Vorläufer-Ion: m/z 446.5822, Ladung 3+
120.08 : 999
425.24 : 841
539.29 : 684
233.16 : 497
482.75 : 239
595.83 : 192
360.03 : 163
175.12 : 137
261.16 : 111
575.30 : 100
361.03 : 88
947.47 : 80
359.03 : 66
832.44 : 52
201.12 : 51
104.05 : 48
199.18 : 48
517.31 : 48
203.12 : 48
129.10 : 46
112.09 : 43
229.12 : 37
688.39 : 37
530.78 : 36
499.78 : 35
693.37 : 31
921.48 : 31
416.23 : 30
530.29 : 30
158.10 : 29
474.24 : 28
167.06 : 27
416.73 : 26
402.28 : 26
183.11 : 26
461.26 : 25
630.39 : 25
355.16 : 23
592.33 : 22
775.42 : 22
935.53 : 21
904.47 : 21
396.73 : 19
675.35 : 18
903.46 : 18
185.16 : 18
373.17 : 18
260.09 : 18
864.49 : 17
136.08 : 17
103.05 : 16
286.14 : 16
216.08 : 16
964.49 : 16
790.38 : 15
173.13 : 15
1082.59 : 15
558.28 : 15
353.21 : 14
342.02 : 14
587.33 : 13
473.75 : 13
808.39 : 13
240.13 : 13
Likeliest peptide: FLLDGSINFRR, probability 99%
Mods: none | Share of listed intensity explained: 81% | Bonds covered: 8 of 10 | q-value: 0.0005 | Protein: Collagen alpha-3(VI) chain (COL6A3, P12111) | Position in protein: 1642-1652 | Protein's organism: Homo sapiens | Measured neutral mass: 1336.725 Da | Peptide ends: one end was not made by the enzyme | Order taken from the database: N8-R10
Ion assignments:
120.08 : 999 imm(F)
425.24 : 841 y7^2+
539.29 : 684 y9^2+
233.16 : 497 a2
482.75 : 239 y8^2+
595.83 : 192 y10^2+
360.03 : 163 ?
175.12 : 137 y1
261.16 : 111 b2
575.30 : 100 y4-17
361.03 : 88 ?
947.47 : 80 y8-17
359.03 : 66 ?
832.44 : 52 y7-17
201.12 : 51 int. SI
104.05 : 48 ?
199.18 : 48 ?
517.31 : 48 ?
203.12 : 48 ?
129.10 : 46 ?
112.09 : 43 imm(R-17)
229.12 : 37 int. LD
688.39 : 37 y5-17
530.78 : 36 y9-17^2+
499.78 : 35 ?
693.37 : 31 ?
921.48 : 31 ?
416.23 : 30 y7-18^2+
530.29 : 30 y9-18^2+
158.10 : 29 ?
474.24 : 28 y8-17^2+
167.06 : 27 ?
416.73 : 26 y7-17^2+
402.28 : 26 ?
183.11 : 26 int. SI-18
461.26 : 25 y3-17
630.39 : 25 ?
355.16 : 23 ?
592.33 : 22 y4
775.42 : 22 y6-17
935.53 : 21 ?
904.47 : 21 ?
396.73 : 19 y6^2+
675.35 : 18 ?
903.46 : 18 ?
185.16 : 18 ?
373.17 : 18 int. LDGS
260.09 : 18 int. DGS
864.49 : 17 ?
136.08 : 17 ?
103.05 : 16 ?
286.14 : 16 int. LDG
216.08 : 16 ?
964.49 : 16 ?
790.38 : 15 ?
173.13 : 15 int. SI-28
1082.59 : 15 ?
558.28 : 15 ?
353.21 : 14 y5^2+
342.02 : 14 ?
587.33 : 13 ?
473.75 : 13 y8-18^2+
808.39 : 13 ?
240.13 : 13 ?

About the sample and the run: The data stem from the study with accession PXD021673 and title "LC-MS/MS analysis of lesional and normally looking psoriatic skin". The specimen is from Homo sapiens. Sample conditions: material: healthy skin; clinical group: healthy volunteer. Proteins were subjected to digestion with trypsin. Precursors were fragmented using HCD; instrument: Q Exactive.